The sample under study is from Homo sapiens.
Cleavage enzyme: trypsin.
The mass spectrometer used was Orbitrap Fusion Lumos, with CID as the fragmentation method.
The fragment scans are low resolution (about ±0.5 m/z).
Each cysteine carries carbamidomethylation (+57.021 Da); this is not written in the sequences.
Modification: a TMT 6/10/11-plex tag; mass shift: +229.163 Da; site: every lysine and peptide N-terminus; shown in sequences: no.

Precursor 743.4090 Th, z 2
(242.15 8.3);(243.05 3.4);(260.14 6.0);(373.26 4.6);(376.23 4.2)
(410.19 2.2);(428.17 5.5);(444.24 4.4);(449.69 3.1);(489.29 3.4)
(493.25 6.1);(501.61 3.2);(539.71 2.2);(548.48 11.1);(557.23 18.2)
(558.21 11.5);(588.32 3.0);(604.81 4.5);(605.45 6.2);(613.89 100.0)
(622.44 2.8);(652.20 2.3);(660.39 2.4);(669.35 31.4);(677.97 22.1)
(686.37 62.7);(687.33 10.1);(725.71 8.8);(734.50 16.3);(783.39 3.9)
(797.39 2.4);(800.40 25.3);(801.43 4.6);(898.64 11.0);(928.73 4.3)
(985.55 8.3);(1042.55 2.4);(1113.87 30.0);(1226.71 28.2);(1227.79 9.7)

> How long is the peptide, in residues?
Length: 11 residues.

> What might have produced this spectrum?
TLNQPDSQLQL (confidence 99%)

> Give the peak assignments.
242.15 y_2-H2O+, 260.14 y_2+, 373.26 y_3+, 444.24 b_2+, 588.32 y_5+, 669.35 b_4-NH3+, 686.37 b_4+, 687.33 b_4+ M+1, 734.50 precursor-H2O++, 800.40 y_7+, 801.43 y_7+ M+1, 898.64 b_6+, 985.55 b_7+, 1042.55 y_9+, 1226.71 b_9+, 1227.79 b_9+ M+1